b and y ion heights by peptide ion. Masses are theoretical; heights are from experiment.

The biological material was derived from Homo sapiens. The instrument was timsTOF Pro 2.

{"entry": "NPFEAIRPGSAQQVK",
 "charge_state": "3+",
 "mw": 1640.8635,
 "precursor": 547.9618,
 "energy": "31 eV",
 "mass": [359.171, 485.775, 488.214, 502.298, 542.317, 577.836, 642.357, 715.891, 717.389, 764.418, 814.442, 982.510],
 "i": [0.411, 0.535, 0.291, 0.505, 0.490, 0.522, 1.000, 0.599, 0.399, 0.187, 0.446, 0.365],
 "label": ["b3", "y9^2", "b4", "y4", "y10^2", "y11^2", "y12^2", "y13^2", "y7", "y14^2", "y8", "b9"]}

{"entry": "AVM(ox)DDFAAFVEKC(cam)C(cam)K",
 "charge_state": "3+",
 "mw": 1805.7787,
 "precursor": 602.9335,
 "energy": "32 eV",
 "mass": [307.143, 318.148, 433.175, 467.174, 485.728, 521.246, 548.202, 556.765, 595.269, 630.299, 687.813, 724.312, 745.326, 750.828, 766.308, 818.844, 823.380, 837.345, 970.448, 984.413, 1041.486, 1112.523, 1259.591],
 "i": [0.585, 0.623, 0.271, 0.441, 0.928, 0.606, 0.233, 0.763, 0.102, 0.881, 0.415, 0.902, 0.636, 1.000, 0.331, 0.581, 0.987, 0.339, 0.720, 0.339, 0.669, 0.504, 0.093],
 "label": ["y2", "b3", "b4", "y3", "y7^2", "y8^2", "b5", "y9^2", "y4", "y10^2", "y11^2", "y5", "y12^2", "b13^2", "b7", "y13^2", "y6", "b8", "y7", "b9", "y8", "y9", "y10"]}

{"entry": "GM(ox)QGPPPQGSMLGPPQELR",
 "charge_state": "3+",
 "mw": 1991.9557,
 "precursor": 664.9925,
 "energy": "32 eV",
 "mass": [370.208, 390.144, 584.250, 642.357, 656.838, 739.410, 796.431, 866.383, 909.515, 1184.609],
 "i": [1.000, 0.124, 0.425, 0.368, 0.475, 0.361, 0.381, 0.478, 0.351, 0.271],
 "label": ["y6^2", "b4", "b6", "y5", "y12^2", "y6", "y7", "b9", "y8", "y11"]}

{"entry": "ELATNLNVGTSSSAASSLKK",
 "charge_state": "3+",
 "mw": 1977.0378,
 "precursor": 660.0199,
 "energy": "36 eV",
 "mass": [243.134, 314.171, 352.719, 388.292, 396.235, 415.219, 475.324, 483.267, 529.262, 533.791, 562.301, 562.356, 611.836, 633.393, 642.346, 668.857, 704.430, 725.399, 756.389, 782.420, 791.462, 832.944, 855.457, 868.463, 878.494, 912.479, 916.473, 925.005, 965.526, 1066.574, 1123.595, 1222.664, 1336.707],
 "i": [0.227, 0.436, 0.385, 0.427, 0.318, 0.140, 0.316, 0.375, 0.520, 0.651, 1.000, 0.444, 0.387, 0.622, 0.322, 0.335, 0.353, 0.369, 0.256, 0.311, 0.160, 0.324, 0.142, 0.329, 0.571, 0.149, 0.064, 0.247, 0.164, 0.149, 0.229, 0.262, 0.171],
 "label": ["b2", "b3", "y7^2", "y3", "y8^2", "b4", "y4", "y10^2", "b5", "y11^2", "y12^2", "y5", "y13^2", "y6", "b6", "y14^2", "y7", "y15^2", "b7", "y16^2", "y8", "y17^2", "b8", "y18^2", "y9", "b9", "b19^2", "y19^2", "y10", "y11", "y12", "y13", "y14"]}